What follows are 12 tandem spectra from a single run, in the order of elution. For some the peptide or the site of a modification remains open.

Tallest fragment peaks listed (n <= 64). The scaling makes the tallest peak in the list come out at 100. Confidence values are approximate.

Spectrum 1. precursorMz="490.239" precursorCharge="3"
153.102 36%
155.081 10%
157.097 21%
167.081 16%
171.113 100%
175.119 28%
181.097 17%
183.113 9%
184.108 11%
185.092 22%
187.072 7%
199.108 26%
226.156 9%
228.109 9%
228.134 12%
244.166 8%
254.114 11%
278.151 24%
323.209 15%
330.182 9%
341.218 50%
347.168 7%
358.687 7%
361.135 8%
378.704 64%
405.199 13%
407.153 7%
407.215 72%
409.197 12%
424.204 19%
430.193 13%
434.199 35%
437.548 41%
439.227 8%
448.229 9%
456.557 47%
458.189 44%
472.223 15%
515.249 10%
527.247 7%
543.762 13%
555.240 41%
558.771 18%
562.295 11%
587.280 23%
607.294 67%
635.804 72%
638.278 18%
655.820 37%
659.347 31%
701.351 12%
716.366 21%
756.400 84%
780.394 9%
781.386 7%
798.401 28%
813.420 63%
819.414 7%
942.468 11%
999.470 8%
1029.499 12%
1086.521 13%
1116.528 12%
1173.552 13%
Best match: no reliable match

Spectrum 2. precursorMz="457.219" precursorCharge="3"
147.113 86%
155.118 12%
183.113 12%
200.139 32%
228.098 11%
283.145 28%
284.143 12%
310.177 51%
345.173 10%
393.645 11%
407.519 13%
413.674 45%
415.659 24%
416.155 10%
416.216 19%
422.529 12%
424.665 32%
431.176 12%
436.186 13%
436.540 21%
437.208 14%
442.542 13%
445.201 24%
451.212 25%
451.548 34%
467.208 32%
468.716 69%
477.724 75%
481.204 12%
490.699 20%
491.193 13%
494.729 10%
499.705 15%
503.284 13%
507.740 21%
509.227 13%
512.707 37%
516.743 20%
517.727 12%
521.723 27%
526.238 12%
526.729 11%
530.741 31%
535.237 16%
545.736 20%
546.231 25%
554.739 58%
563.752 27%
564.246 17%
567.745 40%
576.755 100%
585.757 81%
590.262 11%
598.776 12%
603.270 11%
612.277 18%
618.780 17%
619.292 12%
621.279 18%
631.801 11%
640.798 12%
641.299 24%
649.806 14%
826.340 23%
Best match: AKTDHGAEIVYK with a calcium ion in place of two protons (+37.947 Da) (unlocalised) (prob. 90%)
Peak labels:
| m/z | ion |
|---|---|
| 147.113 | y1 |
| 183.113 | b2-NH3 |
| 200.139 | b2 |
| 310.177 | y2 |
| 415.659 | b8-H2O++ |
| 416.155 | b8-NH3++ |
| 416.216 | b4 |
| 424.665 | b8++ |
| 451.212 | prec-H2O+++ |
| 451.548 | prec-NH3+++ |
| 468.716 | y8-H2O++ |
| 477.724 | y8++ |
| 481.204 | b9++ |
| 526.238 | y9-H2O++ |
| 526.729 | y9-NH3++ |
| 530.741 | b10++ |
| 535.237 | y9++ |
| 576.755 | y10-H2O++ |
| 585.757 | y10++ |
| 603.270 | b11-H2O++ |
| 612.277 | b11++ |
| 640.798 | y11-H2O++ |
| 641.299 | y11-NH3++ |
| 649.806 | y11++ |

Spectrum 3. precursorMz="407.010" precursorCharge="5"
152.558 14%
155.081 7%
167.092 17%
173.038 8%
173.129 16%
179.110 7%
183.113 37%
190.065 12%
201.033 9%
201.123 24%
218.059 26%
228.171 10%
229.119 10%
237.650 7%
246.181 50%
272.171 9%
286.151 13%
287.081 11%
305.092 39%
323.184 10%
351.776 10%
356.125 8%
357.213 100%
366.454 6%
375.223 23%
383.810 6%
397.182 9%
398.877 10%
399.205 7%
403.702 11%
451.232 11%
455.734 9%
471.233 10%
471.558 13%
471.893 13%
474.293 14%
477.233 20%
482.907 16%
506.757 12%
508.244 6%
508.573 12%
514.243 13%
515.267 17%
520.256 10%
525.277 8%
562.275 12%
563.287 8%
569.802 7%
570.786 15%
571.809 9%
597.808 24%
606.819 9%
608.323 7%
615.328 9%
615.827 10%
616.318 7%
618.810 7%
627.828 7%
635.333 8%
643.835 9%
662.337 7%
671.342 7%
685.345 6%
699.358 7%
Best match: C[+57.0215]GSLGNIH[+57.0215]HKPGGGQVEVK (prob. 10%); or C[+57.0215]GSLGNIHH[+57.0215]KPGGGQVEVK (prob. 10%); or C[+57.0215]GSLGNIHHK[+57.0215]PGGGQVEVK (prob. 10%)
The site of the modification is ambiguous.
Peak labels (best match):
| m/z | ion |
|---|---|
| 179.110 | y3-H2O++ |
| 190.065 | a2 |
| 218.059 | b2 |
| 228.171 | y2-H2O |
| 237.650 | y4++ |
| 246.181 | y2 |
| 287.081 | b3-H2O |
| 305.092 | b3 |
| 357.213 | y3-H2O |
| 375.223 | y3 |
| 397.182 | int(PGGGQ) |
| 474.293 | y4 |
| 477.233 | b14+++ |

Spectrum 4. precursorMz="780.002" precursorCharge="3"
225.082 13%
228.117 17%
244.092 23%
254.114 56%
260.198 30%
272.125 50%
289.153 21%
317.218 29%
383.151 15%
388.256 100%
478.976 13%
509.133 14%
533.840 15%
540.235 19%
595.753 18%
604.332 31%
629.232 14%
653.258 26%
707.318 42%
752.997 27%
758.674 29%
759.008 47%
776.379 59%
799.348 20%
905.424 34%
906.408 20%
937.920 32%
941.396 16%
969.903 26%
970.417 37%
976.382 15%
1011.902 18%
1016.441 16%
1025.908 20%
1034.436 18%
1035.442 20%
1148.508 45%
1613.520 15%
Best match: [+27.9949]-KDQGGYTM[+15.9949]HQDQEGDTDAGLK (prob. 75%); or K[+27.9949]DQGGYTM[+15.9949]HQDQEGDTDAGLK (prob. 15%)
The site of the modification is ambiguous.
Peak labels (best match):
| m/z | ion |
|---|---|
| 244.092 | int(DQ) |
| 254.114 | b2-H2O |
| 260.198 | y2 |
| 272.125 | b2 |
| 317.218 | y3 |
| 383.151 | b3-NH3 |
| 388.256 | y4 |
| 595.753 | b10++ |
| 604.332 | y6 |
| 653.258 | b11++ |
| 707.318 | y13++ |
| 758.674 | prec-CH4SO+++ |
| 759.008 | prec-CH4SO+++ M+1 |
| 776.379 | y8 |
| 905.424 | y9 |
| 941.396 | y17++ |
| 969.903 | y18++ |
| 1016.441 | y10-NH3 |
| 1148.508 | y11 |

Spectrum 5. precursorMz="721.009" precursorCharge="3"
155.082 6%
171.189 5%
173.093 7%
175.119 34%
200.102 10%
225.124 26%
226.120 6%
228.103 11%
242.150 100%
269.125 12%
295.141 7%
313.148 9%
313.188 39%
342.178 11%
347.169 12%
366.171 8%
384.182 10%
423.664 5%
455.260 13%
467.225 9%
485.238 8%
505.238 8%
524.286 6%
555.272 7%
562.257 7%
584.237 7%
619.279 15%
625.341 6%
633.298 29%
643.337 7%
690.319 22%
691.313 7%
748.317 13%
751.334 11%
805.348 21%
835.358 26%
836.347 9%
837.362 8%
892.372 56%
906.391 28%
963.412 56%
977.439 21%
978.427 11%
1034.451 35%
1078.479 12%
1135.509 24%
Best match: IQAAASTPTNATAASDANTGD[+57.0215]R (prob. 65%)
Peak labels:
| m/z | ion |
|---|---|
| 155.082 | int(AT-H2O) |
| 173.093 | int(AT) |
| 175.119 | y1 |
| 200.102 | int(QA) |
| 225.124 | b2-NH3 |
| 242.150 | b2 |
| 295.141 | int(PTN-H2O) |
| 313.148 | int(PTN) |
| 313.188 | b3 |
| 342.178 | int(QAAA) |
| 347.169 | y2 |
| 455.260 | b5 |
| 485.238 | int(PTNAT) |
| 505.238 | y4 |
| 524.286 | b6-H2O |
| 619.279 | y5 |
| 625.341 | b7-H2O |
| 643.337 | b7 |
| 690.319 | y6 |
| 751.334 | y15-NH3++ |
| 805.348 | y7 |
| 892.372 | y8 |
| 963.412 | y9 |
| 1034.451 | y10 |
| 1135.509 | y11 |

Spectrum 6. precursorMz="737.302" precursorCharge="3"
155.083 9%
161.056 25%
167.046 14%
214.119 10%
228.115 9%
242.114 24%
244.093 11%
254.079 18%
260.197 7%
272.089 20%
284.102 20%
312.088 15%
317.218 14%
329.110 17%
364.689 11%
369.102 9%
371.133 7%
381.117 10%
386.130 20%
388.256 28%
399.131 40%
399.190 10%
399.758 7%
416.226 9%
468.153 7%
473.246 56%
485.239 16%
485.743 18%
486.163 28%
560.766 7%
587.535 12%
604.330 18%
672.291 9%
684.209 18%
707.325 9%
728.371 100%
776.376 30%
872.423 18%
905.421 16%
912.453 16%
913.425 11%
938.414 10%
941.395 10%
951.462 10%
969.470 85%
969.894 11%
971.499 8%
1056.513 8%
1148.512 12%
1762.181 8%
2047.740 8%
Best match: [+27.9949]-DQGGYTM[+15.9949]HQDQEGDTDAGLK (prob. 85%)
Peak labels:
| m/z | ion |
|---|---|
| 244.093 | a2 |
| 254.079 | b2-H2O |
| 260.197 | y2 |
| 272.089 | b2 |
| 312.088 | b3-NH3 |
| 317.218 | y3 |
| 329.110 | b3 |
| 369.102 | b4-NH3 |
| 386.130 | b4 |
| 388.256 | y4 |
| 604.330 | y6 |
| 707.325 | y13++ |
| 776.376 | y8 |
| 905.421 | y9 |
| 941.395 | y17++ |
| 1148.512 | y11 |

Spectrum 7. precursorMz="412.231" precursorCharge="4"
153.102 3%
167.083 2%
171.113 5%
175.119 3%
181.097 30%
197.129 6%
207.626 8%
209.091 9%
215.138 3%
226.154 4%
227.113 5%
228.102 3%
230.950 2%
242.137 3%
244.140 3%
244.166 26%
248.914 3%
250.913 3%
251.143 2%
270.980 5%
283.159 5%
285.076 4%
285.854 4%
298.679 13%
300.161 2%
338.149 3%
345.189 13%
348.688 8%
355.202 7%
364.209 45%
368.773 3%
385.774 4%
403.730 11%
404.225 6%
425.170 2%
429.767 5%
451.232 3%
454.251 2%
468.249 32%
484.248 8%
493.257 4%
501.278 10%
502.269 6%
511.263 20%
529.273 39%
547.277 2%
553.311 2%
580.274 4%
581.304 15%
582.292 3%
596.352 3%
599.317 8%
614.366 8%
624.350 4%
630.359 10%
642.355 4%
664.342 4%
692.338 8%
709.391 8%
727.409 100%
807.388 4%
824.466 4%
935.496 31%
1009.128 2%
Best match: none found

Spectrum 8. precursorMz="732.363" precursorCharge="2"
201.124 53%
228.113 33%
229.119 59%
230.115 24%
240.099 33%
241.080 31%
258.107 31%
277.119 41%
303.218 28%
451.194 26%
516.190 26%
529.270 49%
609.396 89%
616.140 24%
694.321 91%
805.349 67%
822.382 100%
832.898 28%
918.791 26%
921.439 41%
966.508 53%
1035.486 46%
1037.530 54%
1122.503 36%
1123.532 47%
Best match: LDLSNVQSK[+27.9949]C[+57.0215]GSK (prob. 85%); or LDLSNVQS[+27.9949]KC[+57.0215]GSK (prob. 5%)
The site of the modification is ambiguous.
Peak labels (best match):
| m/z | ion |
|---|---|
| 201.124 | a2 |
| 229.119 | b2 |
| 451.194 | y4 |
| 694.321 | y6 |
| 805.349 | y7-NH3 |
| 822.382 | y7 |
| 921.439 | y8 |
| 1035.486 | y9 |
| 1122.503 | y10 |

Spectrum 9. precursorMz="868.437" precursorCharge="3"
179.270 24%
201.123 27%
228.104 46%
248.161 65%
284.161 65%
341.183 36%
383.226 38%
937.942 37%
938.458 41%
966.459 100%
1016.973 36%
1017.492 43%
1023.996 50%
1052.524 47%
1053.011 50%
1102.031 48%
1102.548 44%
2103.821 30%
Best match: VTTVVATPGQGPD[+57.0215]RPQEVSYTDTK (prob. 15%); or VTTVVATPGQGPDRPQEVSYTD[+57.0215]TK (prob. 15%); or VTTVVATPGQGPDRPQE[+57.0215]VSYTDTK (prob. 10%)
The site of the modification is ambiguous.
Peak labels (best match):
| m/z | ion |
|---|---|
| 201.123 | b2 |
| 248.161 | y2 |
| 284.161 | b3-H2O |
| 383.226 | b4-H2O |
| 966.459 | y17++ |
| 1016.973 | y18++ |
| 1102.031 | y20++ |

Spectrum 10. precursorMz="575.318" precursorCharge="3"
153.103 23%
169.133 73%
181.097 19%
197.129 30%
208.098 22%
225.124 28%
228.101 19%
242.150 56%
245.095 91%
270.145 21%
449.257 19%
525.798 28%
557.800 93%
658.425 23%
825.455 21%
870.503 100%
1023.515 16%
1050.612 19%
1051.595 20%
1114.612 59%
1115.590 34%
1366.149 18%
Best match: LQTAPVPM[+15.9949]PDLK[+57.0215]NVK (prob. 25%)
Peak labels:
| m/z | ion |
|---|---|
| 169.133 | int(PV-CO) |
| 197.129 | int(PV) |
| 225.124 | b2-NH3 |
| 242.150 | b2 |
| 245.095 | int(PM[+15.9949]) |
| 270.145 | int(TAP) |
| 525.798 | y9-CH4SO++ |
| 557.800 | y9++ |
| 658.425 | y5 |
| 870.503 | y7 |

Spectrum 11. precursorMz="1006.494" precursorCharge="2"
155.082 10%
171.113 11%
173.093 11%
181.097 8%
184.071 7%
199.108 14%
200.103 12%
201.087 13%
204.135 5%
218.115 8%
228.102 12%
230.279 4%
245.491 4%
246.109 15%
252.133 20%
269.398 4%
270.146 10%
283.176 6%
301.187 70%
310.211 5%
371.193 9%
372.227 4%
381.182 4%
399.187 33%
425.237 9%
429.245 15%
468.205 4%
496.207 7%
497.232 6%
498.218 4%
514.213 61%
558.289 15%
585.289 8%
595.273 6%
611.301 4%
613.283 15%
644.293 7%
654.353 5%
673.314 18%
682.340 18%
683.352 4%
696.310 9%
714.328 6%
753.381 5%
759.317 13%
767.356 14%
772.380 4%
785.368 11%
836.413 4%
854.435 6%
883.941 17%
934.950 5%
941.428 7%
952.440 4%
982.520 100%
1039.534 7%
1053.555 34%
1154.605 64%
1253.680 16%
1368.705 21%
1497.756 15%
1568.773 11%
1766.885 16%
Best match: [+57.0215]-STPTAEDVTAPLVDEGAPGK (prob. 60%)
Peak labels:
| m/z | ion |
|---|---|
| 155.082 | int(PG) |
| 171.113 | int(TP-CO) |
| 173.093 | int(TA) |
| 181.097 | int(TP-H2O) |
| 199.108 | int(TP) |
| 201.087 | int(AE) |
| 204.135 | y2 |
| 218.115 | a2 |
| 228.102 | b2-H2O |
| 246.109 | b2 |
| 252.133 | int(PTA-H2O) |
| 270.146 | int(PTA) |
| 283.176 | y3-H2O |
| 301.187 | y3 |
| 310.211 | int(PLV) |
| 371.193 | int(TPTA) |
| 372.227 | y4 |
| 399.187 | int(PTAE) |
| 425.237 | int(PLVD) |
| 429.245 | y5 |
| 497.232 | b5-H2O |
| 514.213 | int(PTAED) |
| 558.289 | y6 |
| 611.301 | int(PLVDEG) |
| 613.283 | int(PTAEDV) |
| 644.293 | b6 |
| 673.314 | y7 |
| 759.317 | b7 |
| 772.380 | y8 |
| 883.941 | y18++ |
| 941.428 | b9-H2O |
| 982.520 | y10 |
| 1053.555 | y11 |
| 1154.605 | y12 |
| 1253.680 | y13 |
| 1368.705 | y14 |
| 1497.756 | y15 |
| 1568.773 | y16 |
| 1766.885 | y18 |

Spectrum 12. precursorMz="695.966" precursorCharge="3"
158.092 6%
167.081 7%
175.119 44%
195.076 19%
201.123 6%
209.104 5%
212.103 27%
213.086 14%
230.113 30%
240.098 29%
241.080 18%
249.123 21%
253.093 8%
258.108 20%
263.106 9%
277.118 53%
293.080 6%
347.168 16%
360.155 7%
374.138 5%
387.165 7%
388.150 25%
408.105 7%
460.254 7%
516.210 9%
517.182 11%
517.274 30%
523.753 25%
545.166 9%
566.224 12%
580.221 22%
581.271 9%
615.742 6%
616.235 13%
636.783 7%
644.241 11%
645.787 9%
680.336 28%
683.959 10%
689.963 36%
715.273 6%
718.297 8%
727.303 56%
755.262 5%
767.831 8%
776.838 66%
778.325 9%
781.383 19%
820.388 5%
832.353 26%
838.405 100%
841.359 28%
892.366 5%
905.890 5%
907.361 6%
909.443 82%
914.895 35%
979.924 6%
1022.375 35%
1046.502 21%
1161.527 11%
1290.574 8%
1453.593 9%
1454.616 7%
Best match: QEFEVM[+31.9898]EDHAGTYGLGDR (prob. 90%)
Peak labels:
| m/z | ion |
|---|---|
| 158.092 | y1-NH3 |
| 175.119 | y1 |
| 209.104 | int(HA) |
| 230.113 | a2 |
| 240.098 | b2-H2O |
| 241.080 | b2-NH3 |
| 249.123 | int(EF-CO) |
| 253.093 | int(DH) |
| 258.108 | b2 |
| 263.106 | int(VM[+31.9898]) |
| 277.118 | int(EF) |
| 293.080 | int(M[+31.9898]E) |
| 347.168 | y3 |
| 387.165 | b3-H2O |
| 388.150 | b3-NH3 |
| 408.105 | int(M[+31.9898]ED) |
| 460.254 | y4 |
| 516.210 | b4-H2O |
| 517.274 | y5 |
| 523.753 | y10++ |
| 545.166 | int(M[+31.9898]EDH) |
| 580.221 | b9-H2O++ |
| 581.271 | y11++ |
| 615.742 | b10-H2O++ |
| 616.235 | b10-NH3++ |
| 636.783 | y12-H2O++ |
| 645.787 | y12++ |
| 680.336 | y6 |
| 689.963 | prec-H2O+++ |
| 718.297 | y13-H2O++ |
| 727.303 | y13++ |
| 767.831 | y14-H2O++ |
| 776.838 | y14++ |
| 781.383 | y7 |
| 820.388 | y8-H2O |
| 832.353 | y15-H2O++ |
| 838.405 | y8 |
| 841.359 | y15++ |
| 905.890 | y16-H2O++ |
| 909.443 | y9 |
| 914.895 | y16++ |
| 1022.375 | b8-H2O |
| 1046.502 | y10 |
| 1161.527 | y11 |
| 1290.574 | y12 |
| 1453.593 | y13 |

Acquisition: The sample was sourced from Homo sapiens. In vitro kinase reaction (2.5 h, 30 °C); SDS-PAGE band excised, reduced, alkylated, in-gel trypsin digest; nano C18 LC (30 min gradient) on Orbitrap Exploris 480, DDA with HCD; phosphosite search with Proteome Discoverer. Digestion of the proteins employed trypsin. MS instrument: Orbitrap Exploris 480 | fragmentation: HCD.